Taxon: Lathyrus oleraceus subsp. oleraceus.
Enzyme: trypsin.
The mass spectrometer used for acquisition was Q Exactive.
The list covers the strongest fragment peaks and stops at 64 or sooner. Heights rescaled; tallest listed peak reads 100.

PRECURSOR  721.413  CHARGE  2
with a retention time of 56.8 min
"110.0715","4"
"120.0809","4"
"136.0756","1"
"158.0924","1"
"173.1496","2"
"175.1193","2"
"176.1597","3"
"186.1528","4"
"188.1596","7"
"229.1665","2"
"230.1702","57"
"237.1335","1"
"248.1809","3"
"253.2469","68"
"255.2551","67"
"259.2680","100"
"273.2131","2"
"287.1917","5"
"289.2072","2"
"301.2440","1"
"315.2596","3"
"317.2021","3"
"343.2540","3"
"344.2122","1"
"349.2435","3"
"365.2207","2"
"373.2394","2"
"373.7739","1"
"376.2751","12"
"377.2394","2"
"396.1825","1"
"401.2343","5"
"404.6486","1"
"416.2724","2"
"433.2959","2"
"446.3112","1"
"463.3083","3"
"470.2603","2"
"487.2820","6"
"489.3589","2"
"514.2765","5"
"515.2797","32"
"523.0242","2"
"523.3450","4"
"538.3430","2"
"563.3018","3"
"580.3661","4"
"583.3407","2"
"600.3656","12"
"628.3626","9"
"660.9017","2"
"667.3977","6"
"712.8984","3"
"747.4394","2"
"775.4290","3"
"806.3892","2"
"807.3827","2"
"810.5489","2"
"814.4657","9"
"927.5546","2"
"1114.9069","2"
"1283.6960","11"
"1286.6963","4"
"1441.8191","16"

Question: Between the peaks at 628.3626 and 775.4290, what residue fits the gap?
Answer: For a gap of 147.0664, the match is phenylalanine (F), with residue mass 147.0684.

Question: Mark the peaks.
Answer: 120.08 (immonium F) | 230.17 (cleaved tag) | 287.19 (b1) | 373.24 (a2) | 376.28 (y1) | 401.23 (b2) | 487.28 (a3) | 515.28 (b3) | 523.35 (y2) | 580.37 (y3) | 600.37 (a4) | 628.36 (b4) | 667.40 (y4) | 712.90 (parent-NH3++) | 747.44 (a5) | 775.43 (b5) | 814.47 (y5) | 927.55 (y6) | 1441.82 (parent)

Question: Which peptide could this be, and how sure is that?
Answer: (tmt)-GNNIFSGFK(tmt)
How sure: almost certain
Alternative assignments: -

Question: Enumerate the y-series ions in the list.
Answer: y1, y2, y3, y4, y5 and y6.

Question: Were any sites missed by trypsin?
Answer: None present.

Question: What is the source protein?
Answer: Legumin A2 (LEGA2, P15838, Pisum sativum), residues 209 to 217; it is shared, with other genes numbering 4.